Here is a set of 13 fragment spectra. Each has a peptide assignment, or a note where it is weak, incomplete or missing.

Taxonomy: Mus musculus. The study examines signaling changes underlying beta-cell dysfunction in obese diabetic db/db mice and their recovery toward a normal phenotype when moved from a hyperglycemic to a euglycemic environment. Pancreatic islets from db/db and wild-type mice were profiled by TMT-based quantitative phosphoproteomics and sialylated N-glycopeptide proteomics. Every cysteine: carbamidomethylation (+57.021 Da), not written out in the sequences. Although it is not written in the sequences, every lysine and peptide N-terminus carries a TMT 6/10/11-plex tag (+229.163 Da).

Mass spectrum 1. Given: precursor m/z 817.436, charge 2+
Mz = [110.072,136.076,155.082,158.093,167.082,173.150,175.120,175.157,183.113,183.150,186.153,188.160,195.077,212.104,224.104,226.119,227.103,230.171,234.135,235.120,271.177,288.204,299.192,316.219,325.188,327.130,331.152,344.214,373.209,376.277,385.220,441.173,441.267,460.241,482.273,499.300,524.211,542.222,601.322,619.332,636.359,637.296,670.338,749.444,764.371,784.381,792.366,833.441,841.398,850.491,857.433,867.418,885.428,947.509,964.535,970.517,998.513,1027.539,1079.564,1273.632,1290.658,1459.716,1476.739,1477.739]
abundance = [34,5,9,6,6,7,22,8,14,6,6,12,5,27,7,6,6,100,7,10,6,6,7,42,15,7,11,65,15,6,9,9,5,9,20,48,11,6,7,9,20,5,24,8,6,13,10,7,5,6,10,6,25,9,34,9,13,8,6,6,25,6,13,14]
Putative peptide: NPNN(deam)NTIHPNLR
Confidence: 0.99
Molecular formula: C66[13C]4H113N22[15N]O22
Matched peaks:
110.072 immonium H
158.093 y1-17
175.120 y1
212.104 int PN
230.171 intact tag
235.120 int HP
271.177 y2-17
288.204 y2
316.219 a1
325.188 int PNL
327.130 int PNN(deam)
344.214 b1
385.220 y3-17
441.173 int PNN(deam)N
441.267 b2
482.273 y4-17
499.300 y4
542.222 int PNN(deam)NT
619.332 y5-17
636.359 y5
670.338 b4
749.444 y6
784.381 b5
850.491 y7
857.433 a6
867.418 b6-18
885.428 b6
947.509 y8-17
964.535 y8
970.517 a7
998.513 b7
1079.564 y9
1273.632 y11-17
1290.658 y11

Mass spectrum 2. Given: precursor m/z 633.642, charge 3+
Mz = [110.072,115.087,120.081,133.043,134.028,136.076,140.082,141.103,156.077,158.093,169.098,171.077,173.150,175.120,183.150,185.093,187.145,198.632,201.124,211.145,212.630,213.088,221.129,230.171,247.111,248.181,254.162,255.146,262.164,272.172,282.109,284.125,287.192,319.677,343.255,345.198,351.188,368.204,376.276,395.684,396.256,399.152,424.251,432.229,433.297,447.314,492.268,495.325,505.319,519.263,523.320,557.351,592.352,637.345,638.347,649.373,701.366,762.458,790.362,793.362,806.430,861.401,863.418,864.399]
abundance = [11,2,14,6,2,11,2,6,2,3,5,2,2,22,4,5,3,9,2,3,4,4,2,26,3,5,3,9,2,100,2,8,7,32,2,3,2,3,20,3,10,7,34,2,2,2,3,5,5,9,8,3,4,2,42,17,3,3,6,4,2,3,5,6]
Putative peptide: GHVDPAN(deam)DTFDIDPR
Confidence: 0.99
Molecular formula: C79[13C]4H124N21[15N]O29
Matched peaks:
110.072 immonium H
120.081 immonium F
141.103 int PA-28
158.093 y1-17
169.098 int PA
175.120 y1
185.093 int DP-28
212.630 b2(2+)
213.088 int DP
230.171 intact tag
254.162 y2-18
255.146 y2-17
262.164 b3(2+)
272.172 y2
284.125 int DPA
287.192 b1
319.677 b4(2+)
368.204 b5(2+)
396.256 a2
399.152 int DPAN(deam)
424.251 b2
495.325 a3
523.320 b3
638.347 b4
806.430 b6

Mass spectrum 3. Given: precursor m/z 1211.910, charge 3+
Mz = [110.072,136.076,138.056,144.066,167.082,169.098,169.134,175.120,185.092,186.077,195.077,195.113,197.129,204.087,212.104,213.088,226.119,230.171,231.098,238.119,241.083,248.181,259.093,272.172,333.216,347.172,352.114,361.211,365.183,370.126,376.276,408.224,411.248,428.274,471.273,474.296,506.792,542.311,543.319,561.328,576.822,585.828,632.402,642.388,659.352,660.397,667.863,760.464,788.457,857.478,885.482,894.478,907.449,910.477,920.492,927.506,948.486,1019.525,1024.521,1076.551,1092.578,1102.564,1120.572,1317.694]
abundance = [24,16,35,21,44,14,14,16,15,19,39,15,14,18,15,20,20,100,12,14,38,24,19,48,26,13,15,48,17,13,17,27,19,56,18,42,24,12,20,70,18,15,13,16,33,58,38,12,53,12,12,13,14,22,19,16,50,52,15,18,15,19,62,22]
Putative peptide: unknown

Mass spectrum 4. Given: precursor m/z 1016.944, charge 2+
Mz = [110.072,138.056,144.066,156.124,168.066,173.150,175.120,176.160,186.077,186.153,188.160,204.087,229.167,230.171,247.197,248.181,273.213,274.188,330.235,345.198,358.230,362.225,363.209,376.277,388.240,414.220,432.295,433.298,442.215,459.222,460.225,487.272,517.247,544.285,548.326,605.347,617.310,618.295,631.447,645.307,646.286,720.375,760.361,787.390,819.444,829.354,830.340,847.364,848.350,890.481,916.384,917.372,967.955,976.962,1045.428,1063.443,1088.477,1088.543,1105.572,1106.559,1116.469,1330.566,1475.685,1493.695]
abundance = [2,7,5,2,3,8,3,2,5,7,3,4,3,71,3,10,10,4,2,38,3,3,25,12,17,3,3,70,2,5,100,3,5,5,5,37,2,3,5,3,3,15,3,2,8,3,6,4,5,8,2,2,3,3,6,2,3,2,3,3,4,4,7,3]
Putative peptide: DDGQS(ph)DSQ(deam)AVDGDGK
Confidence: 0.40
Close rivals: DDGQ(deam)S(ph)DSQAVDGDGK 0.35; DDGQ(deam)SDS(ph)QAVDGDGK 0.20
Localization is not certain.
Matched peaks (best match):
230.171 intact tag
345.198 b1
376.277 y1
433.298 y2
442.215 b2-18
460.225 b2
517.247 b3
548.326 y3
605.347 y4
617.310 a4
645.307 b4
720.375 y5
819.444 y6
829.354 b6-98
890.481 y7
916.384 b7-98
967.955 precursor-98(2+)
1045.428 b8-98
1088.543 y9-18
1106.559 y9
1116.469 b9-98
1330.566 b11-98
1475.685 y13-98

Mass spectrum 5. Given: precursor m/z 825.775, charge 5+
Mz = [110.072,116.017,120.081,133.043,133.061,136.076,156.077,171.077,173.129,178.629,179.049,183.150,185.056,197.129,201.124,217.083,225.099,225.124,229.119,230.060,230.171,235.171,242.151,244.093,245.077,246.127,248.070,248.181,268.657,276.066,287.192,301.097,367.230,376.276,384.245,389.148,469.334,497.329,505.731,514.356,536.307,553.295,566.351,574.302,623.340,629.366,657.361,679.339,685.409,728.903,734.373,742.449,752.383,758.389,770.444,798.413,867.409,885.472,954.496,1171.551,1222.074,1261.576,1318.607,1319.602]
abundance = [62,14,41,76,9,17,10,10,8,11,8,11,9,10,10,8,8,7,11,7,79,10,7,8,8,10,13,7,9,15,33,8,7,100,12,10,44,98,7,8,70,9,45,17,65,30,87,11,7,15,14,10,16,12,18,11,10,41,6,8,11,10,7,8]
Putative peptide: unidentified

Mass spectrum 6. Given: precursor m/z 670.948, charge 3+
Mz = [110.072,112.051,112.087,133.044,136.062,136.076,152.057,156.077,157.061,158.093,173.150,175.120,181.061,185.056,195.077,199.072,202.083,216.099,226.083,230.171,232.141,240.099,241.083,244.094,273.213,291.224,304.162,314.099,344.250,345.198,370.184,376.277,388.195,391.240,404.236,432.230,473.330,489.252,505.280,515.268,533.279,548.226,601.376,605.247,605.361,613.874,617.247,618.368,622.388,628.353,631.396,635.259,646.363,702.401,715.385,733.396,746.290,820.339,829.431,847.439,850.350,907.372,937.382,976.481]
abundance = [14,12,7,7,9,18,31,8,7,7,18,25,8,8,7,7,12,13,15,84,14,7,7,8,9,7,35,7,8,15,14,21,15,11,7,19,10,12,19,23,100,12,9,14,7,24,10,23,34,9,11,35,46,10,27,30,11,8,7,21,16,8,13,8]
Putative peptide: DSTISNESSQSCSS(ph)GR
Confidence: 0.70
Close rivals: DSTISNESSQSCS(ph)SGR 0.30
Localization is not certain.
Matched peaks (best match):
112.087 immonium R-17
133.044 immonium C(cam)
158.093 y1-17
175.120 y1
202.083 int SN
216.099 int SQ
226.083 int NE-18
230.171 intact tag
232.141 y2
244.094 int NE
345.198 b1
388.195 y4-98
404.236 a2
432.230 b2
505.280 a3
515.268 b3-18
533.279 b3
548.226 y5-98
618.368 a4
628.353 b4-18
635.259 y6-98
646.363 b4
715.385 b5-18
733.396 b5
829.431 b6-18
847.439 b6
850.350 y8-98
937.382 y9-98
976.481 b7

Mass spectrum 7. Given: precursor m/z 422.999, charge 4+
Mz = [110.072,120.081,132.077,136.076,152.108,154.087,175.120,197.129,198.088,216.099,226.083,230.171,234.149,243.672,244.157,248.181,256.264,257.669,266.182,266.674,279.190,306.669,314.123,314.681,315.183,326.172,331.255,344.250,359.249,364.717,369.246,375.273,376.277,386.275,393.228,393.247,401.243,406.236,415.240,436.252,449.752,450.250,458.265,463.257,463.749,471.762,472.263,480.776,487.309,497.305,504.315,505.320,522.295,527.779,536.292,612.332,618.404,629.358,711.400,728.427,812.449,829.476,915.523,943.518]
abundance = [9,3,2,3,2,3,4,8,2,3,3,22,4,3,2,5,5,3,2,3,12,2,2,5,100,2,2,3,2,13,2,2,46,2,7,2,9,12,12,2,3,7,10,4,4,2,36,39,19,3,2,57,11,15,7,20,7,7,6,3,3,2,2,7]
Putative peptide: RQN(deam)VTNQLEK
Confidence: 0.95
Molecular formula: C66[13C]8H127N19[15N]2O23
Matched peaks:
198.088 int TN-18
216.099 int TN
230.171 intact tag
244.157 y2-18(2+)
257.669 b2(2+)
306.669 b3-17(2+)
315.183 b3(2+)
359.249 y1-17
364.717 b4(2+)
376.277 y1
386.275 b1
406.236 b5-18(2+)
415.240 b5(2+)
463.257 b6-18(2+)
463.749 b6-17(2+)
472.263 b6(2+)
487.309 y2-18
497.305 b2-17
505.320 y2
527.779 b7-17(2+)
536.292 b7(2+)
612.332 b3-17
618.404 y3
629.358 b3
711.400 b4-17
728.427 b4
812.449 b5-17
829.476 b5
915.523 a6
943.518 b6

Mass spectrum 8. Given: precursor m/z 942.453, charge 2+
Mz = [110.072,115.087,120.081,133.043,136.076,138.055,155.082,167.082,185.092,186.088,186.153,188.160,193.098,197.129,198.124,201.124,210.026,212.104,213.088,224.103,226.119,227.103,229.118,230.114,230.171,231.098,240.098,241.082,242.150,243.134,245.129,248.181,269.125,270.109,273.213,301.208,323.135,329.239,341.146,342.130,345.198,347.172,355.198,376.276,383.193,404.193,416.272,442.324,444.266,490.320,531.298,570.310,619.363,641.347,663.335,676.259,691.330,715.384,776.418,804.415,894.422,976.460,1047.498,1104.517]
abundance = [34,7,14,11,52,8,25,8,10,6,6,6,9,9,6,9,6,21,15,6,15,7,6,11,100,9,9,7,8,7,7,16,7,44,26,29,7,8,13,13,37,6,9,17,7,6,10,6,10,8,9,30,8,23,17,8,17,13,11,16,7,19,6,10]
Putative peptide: N(deam)VSCLWCN(deam)ENK
Confidence: 0.99
Molecular formula: C74[13C]8H128N18[15N]2O26S2
Matched peaks:
133.043 immonium C(cam)
230.171 intact tag
345.198 b1
376.276 y1
416.272 a2
444.266 b2
490.320 y2
531.298 b3
619.363 y3
663.335 a4
691.330 b4
776.418 a5
804.415 b5
894.422 y5

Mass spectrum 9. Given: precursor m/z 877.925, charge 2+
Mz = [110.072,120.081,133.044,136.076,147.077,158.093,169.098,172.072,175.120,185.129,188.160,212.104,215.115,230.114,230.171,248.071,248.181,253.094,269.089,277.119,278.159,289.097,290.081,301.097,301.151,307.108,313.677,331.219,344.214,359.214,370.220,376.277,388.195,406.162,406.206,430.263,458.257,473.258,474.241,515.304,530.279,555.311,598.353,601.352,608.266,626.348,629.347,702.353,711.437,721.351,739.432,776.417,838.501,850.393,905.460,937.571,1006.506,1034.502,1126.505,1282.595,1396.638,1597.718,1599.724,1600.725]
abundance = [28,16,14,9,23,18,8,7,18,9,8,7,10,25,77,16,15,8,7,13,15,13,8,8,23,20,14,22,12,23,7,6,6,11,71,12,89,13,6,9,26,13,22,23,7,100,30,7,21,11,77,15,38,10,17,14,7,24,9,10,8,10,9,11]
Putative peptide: ENGVFEEISN(deam)SSGR
Confidence: 0.99
Molecular formula: C70[13C]4H116N19[15N]O29
Matched peaks:
120.081 immonium F
158.093 y1-17
175.120 y1
215.115 y2-17
230.171 intact tag
331.219 a1
359.214 b1
388.195 y4-18
406.162 int FEE
406.206 y4
473.258 b2
530.279 b3
601.352 a4
608.266 y6
629.347 b4
721.351 y7
776.417 b5
850.393 y8
905.460 b6
1006.506 a7
1034.502 b7
1126.505 y10
1282.595 y12
1396.638 y13

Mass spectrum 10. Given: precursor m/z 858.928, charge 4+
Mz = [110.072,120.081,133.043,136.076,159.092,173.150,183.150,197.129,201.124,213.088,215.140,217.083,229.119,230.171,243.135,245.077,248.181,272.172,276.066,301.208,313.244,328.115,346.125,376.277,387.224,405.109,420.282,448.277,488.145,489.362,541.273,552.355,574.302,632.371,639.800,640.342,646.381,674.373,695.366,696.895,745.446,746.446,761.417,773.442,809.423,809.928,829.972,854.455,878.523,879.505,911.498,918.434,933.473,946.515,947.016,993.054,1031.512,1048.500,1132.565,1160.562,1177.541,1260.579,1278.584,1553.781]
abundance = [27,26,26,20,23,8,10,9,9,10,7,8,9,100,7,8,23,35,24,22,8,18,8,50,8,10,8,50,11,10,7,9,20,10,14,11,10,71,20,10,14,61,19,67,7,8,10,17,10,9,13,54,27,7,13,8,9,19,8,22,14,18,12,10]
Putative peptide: AFPEVCN(deam)ETMMALWEECKPCLK via the M+1 peak
Confidence: 0.99
Molecular formula: C142[13C]12H242N31[15N]3O43S5
Matched peaks:
120.081 immonium F
133.043 immonium C(cam)
159.092 immonium W
201.124 int EV-28
217.083 int N(deam)E-28
229.119 int EV
230.171 intact tag
245.077 int N(deam)E
276.066 int CN(deam)
301.208 b1
328.115 int N(deam)ET-18
346.125 int N(deam)ET
376.277 y1
405.109 int CN(deam)E
420.282 a2
448.277 b2
489.362 y2
552.355 y5(2+)
632.371 y6(2+)
646.381 a4
674.373 b4
696.895 y7(2+)
745.446 a5
746.446 y4
761.417 y8(2+)
773.442 b5
854.455 y9(2+)
933.473 b6
946.515 y11(2+)
947.016 y11(2+) M+1
1048.500 b7
1177.541 b8
1260.579 b9-18
1278.584 b9

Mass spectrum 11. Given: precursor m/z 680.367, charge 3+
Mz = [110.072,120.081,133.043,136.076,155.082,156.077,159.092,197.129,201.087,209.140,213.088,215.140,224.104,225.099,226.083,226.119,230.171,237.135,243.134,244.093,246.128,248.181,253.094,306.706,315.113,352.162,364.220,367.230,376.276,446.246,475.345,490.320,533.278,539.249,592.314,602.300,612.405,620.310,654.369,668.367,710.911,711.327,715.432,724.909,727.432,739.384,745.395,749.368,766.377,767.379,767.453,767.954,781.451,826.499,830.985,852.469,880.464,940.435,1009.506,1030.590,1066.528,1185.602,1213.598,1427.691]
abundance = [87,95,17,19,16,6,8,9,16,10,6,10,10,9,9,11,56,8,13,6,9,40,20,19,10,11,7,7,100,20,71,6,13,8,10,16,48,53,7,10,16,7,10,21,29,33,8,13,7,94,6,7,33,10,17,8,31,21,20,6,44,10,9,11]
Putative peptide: TN(deam)SSFIQ(deam)GFVDHVK
Confidence: 0.99
Molecular formula: C87[13C]8H145N19[15N]2O28
Matched peaks:
110.072 immonium H
120.081 immonium F
209.140 int HV-28
215.140 int IQ(deam)-28
225.099 int DH-28
230.171 intact tag
237.135 int HV
243.134 int IQ(deam)
253.094 int DH
306.706 y3(2+)
352.162 int VDH
364.220 y4(2+)
376.276 y1
446.246 b2
475.345 y2
533.278 b3
592.314 a4
602.300 b4-18
612.405 y3
620.310 b4
727.432 y4
739.384 a5
745.395 y11-17(2+)
749.368 b5-18
767.379 b5
826.499 y5
852.469 a6
880.464 b6
1009.506 b7
1030.590 y7
1066.528 b8
1185.602 a9
1213.598 b9
1427.691 b11

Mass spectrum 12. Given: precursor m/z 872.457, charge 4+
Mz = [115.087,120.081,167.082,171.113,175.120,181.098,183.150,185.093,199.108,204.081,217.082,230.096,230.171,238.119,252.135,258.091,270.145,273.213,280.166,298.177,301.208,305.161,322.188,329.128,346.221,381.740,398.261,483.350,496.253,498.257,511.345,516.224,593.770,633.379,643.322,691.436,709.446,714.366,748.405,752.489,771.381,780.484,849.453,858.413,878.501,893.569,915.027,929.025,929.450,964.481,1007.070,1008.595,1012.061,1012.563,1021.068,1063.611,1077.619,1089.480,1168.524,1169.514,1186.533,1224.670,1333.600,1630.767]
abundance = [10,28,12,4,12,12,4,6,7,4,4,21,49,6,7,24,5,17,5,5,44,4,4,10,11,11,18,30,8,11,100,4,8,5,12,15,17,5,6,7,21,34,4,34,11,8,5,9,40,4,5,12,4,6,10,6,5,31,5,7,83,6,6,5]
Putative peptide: APIPTALDTN(deam)SSKTPSLFPCASGAFSSFR
Confidence: 0.90
Molecular formula: C150[13C]8H246N36[15N]2O48S
Matched peaks:
120.081 immonium F
167.082 int PS-18
171.113 int PT-28
175.120 y1
181.098 int PT-18
185.093 int PS
199.108 int PT
217.082 int DT
230.096 int PC-28
230.171 intact tag
252.135 int PTA-18
258.091 int PC
270.145 int PTA
273.213 a1
280.166 int PSL-18
298.177 int PSL
301.208 b1
305.161 y2-17
322.188 y2
329.128 int PCA
398.261 b2
483.350 a3
496.253 y4
498.257 int PTALD
511.345 b3
593.770 y11(2+)
633.379 int SSKT
643.322 y5
691.436 b5-18
709.446 b5
714.366 y6
752.489 a6
771.381 y7
780.484 b6
858.413 y8
878.501 b13(2+)
893.569 b7
929.025 b14(2+)
929.450 y9
1008.595 b8
1012.061 b16-18(2+)
1012.563 b16-18(2+) M+1
1021.068 b16(2+)
1077.619 b17(2+)
1089.480 y10
1168.524 y11-18
1169.514 y11-17
1186.533 y11
1224.670 b10
1333.600 y12
1630.767 y15

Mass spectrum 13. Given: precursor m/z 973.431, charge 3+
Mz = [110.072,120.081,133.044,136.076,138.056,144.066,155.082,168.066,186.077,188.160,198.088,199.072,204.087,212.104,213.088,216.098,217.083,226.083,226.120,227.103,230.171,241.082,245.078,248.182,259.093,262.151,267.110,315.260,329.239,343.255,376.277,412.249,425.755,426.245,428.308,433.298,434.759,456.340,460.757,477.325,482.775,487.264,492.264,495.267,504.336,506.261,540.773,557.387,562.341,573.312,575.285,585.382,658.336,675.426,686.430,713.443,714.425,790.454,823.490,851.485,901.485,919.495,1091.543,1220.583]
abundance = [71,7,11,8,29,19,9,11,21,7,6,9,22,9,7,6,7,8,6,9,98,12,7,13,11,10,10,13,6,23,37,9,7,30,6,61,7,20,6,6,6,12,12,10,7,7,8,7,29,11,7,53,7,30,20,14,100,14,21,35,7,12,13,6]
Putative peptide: no confident match